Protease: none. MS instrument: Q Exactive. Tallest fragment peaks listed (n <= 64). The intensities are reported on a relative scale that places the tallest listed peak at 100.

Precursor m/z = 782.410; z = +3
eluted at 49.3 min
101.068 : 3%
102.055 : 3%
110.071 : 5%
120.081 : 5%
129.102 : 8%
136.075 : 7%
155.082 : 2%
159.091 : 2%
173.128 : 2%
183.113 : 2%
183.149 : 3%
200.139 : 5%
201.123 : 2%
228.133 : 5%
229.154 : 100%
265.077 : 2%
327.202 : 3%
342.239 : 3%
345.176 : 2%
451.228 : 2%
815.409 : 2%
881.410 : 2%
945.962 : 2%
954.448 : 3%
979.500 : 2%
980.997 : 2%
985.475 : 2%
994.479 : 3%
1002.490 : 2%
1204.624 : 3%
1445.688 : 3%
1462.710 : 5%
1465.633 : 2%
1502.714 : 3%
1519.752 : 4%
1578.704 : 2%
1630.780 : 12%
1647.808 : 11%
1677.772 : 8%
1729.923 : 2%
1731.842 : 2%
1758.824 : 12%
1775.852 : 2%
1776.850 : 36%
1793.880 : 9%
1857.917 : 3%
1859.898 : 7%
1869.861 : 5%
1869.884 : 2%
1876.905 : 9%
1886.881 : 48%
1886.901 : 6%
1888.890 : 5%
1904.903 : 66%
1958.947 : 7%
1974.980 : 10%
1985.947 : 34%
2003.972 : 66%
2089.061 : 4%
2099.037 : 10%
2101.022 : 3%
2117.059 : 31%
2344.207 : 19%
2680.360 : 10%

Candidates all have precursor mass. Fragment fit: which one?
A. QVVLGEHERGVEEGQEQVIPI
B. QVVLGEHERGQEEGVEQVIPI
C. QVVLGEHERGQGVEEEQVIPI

A
Compare the matched b and y ions: 12 for A, 10 for B and 10 for C.

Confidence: 99%
Annotation:
ion	m/z
y2	229.154
y3	342.239
b2	228.133
b3	327.202
b13	1462.710
b14	1519.752
b15	1647.808
b16	1776.850
b17	1904.903
b18	2003.972
b18^2	1002.490
b19	2117.059
y17-NH3	1888.890
b13-NH3	1445.688
b14-NH3	1502.714
b15-NH3	1630.780
b15-H2O^2	815.409
b16-H2O	1758.824
b17-H2O	1886.901
b18-H2O	1985.947
b19-H2O	2099.037
a2	200.139
a17	1876.905
a19	2089.061
imm(E)	102.055
imm(H)	110.071